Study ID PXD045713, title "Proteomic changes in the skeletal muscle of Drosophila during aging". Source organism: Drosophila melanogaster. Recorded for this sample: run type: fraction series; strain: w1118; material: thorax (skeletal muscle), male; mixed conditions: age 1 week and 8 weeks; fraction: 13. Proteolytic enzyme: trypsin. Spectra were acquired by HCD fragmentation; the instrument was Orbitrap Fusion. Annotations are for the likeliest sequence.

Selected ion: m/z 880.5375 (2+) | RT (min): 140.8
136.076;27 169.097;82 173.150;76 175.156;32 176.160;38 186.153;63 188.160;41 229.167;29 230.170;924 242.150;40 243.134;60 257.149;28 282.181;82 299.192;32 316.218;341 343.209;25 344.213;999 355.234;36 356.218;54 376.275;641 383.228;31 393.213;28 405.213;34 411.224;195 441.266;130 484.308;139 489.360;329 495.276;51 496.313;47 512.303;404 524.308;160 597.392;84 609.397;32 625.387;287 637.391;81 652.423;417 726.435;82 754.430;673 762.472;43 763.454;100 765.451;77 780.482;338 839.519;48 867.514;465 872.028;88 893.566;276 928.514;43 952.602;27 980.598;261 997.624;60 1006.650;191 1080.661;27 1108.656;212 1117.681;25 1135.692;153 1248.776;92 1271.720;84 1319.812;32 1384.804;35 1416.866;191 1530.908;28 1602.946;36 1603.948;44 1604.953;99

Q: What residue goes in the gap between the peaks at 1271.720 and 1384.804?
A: Observed 113.084, residue mass 113.084, matched to leucine or isoleucine (L/I).

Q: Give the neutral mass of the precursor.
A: From (m/z − 1.00728) × 2 we get 1759.060 Da.

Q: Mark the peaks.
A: [(136.076, "immonium Y"), (169.097, "internal PA"), (230.170, "whole tag"), (242.150, "internal LQ"), (243.134, "internal LE"), (282.181, "internal PAL"), (316.218, "a(1)+"), (344.213, "b(1)+"), (355.234, "internal LLQ"), (356.218, "internal LEL"), (376.275, "y(1)+"), (405.213, "internal LQY"), (411.224, "internal PALE"), (441.266, "b(2)+"), (484.308, "a(3)+"), (489.360, "y(2)+"), (495.276, "b(3)-NH3+"), (512.303, "b(3)+"), (524.308, "internal PALEL"), (597.392, "a(4)+"), (625.387, "b(4)+"), (637.391, "internal PALELL"), (652.423, "y(3)+"), (726.435, "a(5)+"), (754.430, "b(5)+"), (762.472, "y(4)-H2O+"), (763.454, "y(4)-NH3+"), (780.482, "y(4)+"), (839.519, "a(6)+"), (867.514, "b(6)+"), (872.028, "parent-NH3++"), (893.566, "y(5)+"), (952.602, "a(7)+"), (980.598, "b(7)+"), (1006.650, "y(6)+"), (1080.661, "a(8)+"), (1108.656, "b(8)+"), (1117.681, "y(7)-H2O+"), (1135.692, "y(7)+"), (1248.776, "y(8)+"), (1271.720, "b(9)+"), (1319.812, "y(9)+"), (1384.804, "b(10)+"), (1416.866, "y(10)+")]

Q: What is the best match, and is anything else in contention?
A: [TMT6plex]-NPALELLQYIK[TMT6plex] (very high, 99%)

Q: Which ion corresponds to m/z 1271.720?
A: m/z 1271.720 is identified as b(9)+, representing the first 9 residues (NPALELLQY), charge 1+.

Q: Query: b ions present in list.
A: b1, b2, b3, b4, b5, b6, b7, b8, b9 and b10.

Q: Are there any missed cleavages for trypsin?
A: None were missed.